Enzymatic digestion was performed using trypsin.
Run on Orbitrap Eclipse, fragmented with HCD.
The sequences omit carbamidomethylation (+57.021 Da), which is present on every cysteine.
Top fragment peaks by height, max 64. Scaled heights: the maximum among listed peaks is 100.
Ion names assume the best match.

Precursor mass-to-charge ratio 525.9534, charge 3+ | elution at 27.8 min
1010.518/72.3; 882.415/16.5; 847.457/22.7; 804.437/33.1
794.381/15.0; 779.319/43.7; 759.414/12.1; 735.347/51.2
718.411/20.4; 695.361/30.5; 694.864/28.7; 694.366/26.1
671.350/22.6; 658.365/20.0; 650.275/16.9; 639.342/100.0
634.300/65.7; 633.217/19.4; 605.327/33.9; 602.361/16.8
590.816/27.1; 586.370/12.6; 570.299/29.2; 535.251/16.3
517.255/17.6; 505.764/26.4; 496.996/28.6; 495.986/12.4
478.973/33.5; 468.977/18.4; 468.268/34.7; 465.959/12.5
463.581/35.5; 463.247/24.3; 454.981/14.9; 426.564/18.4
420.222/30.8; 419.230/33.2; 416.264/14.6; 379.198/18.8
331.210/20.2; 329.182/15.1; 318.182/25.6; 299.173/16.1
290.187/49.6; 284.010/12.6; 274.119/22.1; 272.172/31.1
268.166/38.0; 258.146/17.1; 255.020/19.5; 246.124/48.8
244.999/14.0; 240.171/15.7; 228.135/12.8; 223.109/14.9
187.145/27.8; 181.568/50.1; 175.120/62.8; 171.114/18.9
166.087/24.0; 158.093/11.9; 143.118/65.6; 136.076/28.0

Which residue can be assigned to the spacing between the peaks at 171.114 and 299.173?
The interval measures 128.059 and matches glutamine (Q), residue mass 128.059.

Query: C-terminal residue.
Arginine, i.e. R.

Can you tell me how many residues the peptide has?
Its length is 13 residues.

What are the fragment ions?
{"136.076": "imm(Y)", "143.118": "a2", "158.093": "y1-NH3", "171.114": "b2", "175.120": "y1", "299.173": "b3", "331.210": "y3", "379.198": "b4-NH3", "426.564": "y10+++", "468.268": "y4", "505.764": "y8++", "517.255": "int. EIHH", "590.816": "y9++", "605.327": "y5", "639.342": "y10++", "694.366": "y11-H2O++", "694.864": "y11-NH3++", "695.361": "y11-NH3++ M+1", "718.411": "y6", "847.457": "y7", "1010.518": "y8"}

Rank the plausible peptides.
GLQPK[+42.0106]YEIHHGVR [99%]